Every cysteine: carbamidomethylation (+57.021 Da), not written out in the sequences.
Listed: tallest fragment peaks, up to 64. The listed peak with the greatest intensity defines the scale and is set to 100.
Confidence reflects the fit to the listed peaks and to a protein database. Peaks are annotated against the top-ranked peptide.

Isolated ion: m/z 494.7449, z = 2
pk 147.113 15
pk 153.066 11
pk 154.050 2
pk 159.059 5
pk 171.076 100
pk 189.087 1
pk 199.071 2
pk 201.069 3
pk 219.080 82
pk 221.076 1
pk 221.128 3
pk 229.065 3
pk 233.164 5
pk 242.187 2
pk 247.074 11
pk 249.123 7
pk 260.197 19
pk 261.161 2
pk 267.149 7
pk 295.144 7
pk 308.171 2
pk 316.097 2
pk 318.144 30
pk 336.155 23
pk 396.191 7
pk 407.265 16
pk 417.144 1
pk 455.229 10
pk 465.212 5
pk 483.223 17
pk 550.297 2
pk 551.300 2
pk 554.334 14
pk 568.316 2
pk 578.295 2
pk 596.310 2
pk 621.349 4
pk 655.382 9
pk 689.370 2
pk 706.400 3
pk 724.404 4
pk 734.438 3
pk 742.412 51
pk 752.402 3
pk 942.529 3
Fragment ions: y1 +K at 147.113 | y2 +I at 260.197 | y3 +F at 407.265 | y4 +F at 554.334 | y5 +T at 655.382 | y6 +S at 742.412 | b2 +DM at 247.074 | y2-H2O at 242.187 | y6-H2O at 724.404 | b2-H2O at 229.065 | b3-H2O at 316.097 | b4-H2O at 417.144 | a2 at 219.080 | internal-ST-H2O at 171.076 | internal-ST at 189.087 | internal-TF-CO at 221.128 | internal-FI-CO at 233.164 | internal-TF at 249.123 | internal-FI at 261.161 | internal-FF-CO at 267.149 | internal-FF at 295.144 | internal-STF-H2O at 318.144 | internal-STF at 336.155 | internal-TFF at 396.191 | internal-STFF at 483.223
First choice: DMSTFFIK, 99%
Theoretical neutral mass: 987.4736 Da
Matched intensity: 87%
Observed mass: 987.475 Da

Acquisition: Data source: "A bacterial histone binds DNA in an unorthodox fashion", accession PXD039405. Experimental condition: organism: Bdellovibrio bacteriovorus; material: cells; extract: whole cell extract; method: Q Exactive, HCD, 120 min gradient. Digestion protease: trypsin. Dissociation method: HCD.